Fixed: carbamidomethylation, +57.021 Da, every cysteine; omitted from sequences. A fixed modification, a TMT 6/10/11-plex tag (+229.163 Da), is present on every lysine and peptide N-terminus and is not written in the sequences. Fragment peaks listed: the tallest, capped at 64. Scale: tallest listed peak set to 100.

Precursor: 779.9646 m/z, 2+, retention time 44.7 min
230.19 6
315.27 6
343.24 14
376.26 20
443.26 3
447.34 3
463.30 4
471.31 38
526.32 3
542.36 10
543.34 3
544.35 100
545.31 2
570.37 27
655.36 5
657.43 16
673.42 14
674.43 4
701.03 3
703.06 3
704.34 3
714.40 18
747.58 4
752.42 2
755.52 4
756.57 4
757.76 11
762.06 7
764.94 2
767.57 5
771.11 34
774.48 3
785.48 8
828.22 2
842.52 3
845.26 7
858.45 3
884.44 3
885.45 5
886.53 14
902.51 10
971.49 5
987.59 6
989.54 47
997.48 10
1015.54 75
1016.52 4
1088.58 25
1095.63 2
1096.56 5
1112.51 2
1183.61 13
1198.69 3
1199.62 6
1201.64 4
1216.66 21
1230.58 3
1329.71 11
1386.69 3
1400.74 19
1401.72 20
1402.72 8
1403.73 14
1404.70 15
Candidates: {"LQVSQTEPAK": "99%"}
Modifications: only the fixed ones | Chemical formula: C63[13C]8H121N15[15N]2O21 | Bonds covered: 9 of 9 | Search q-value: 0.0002 | Source protein: Msx2-interacting protein (SPEN, Q96T58) | Protein positions: 917-926 | Protein's organism: Homo sapiens | Order not fixed by the main ion series: none
Assignments: 376.26: y1; 447.34: y2; 544.35: y3; 673.42: y4; 774.48: y5; 902.51: y6; 989.54: y7; 1088.58: y8; 1216.66: y9; 343.24: b1; 471.31: b2; 570.37: b3; 657.43: b4; 785.48: b5; 886.53: b6; 1015.54: b7; 1112.51: b8; 1183.61: b9; 526.32: y3-H2O; 655.36: y4-H2O; 884.44: y6-H2O; 885.45: y6-NH3; 971.49: y7-H2O; 1198.69: y9-H2O; 1199.62: y9-NH3; 767.57: b5-H2O; 997.48: b7-H2O; 1095.63: b8-NH3; 315.27: a1; 542.36: a3; 987.59: a7; 771.11: prec-H2O^2; 545.31: y3 iso1; 674.43: y4 iso1; 1016.52: b7 iso1

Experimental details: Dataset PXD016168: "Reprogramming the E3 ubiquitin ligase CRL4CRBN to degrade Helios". Organism(s): Homo sapiens. Proteins were cut into peptides with trypsin. Acquired on Orbitrap Fusion Lumos with CID. Fragments were measured at unit resolution, so match them within 0.5 m/z.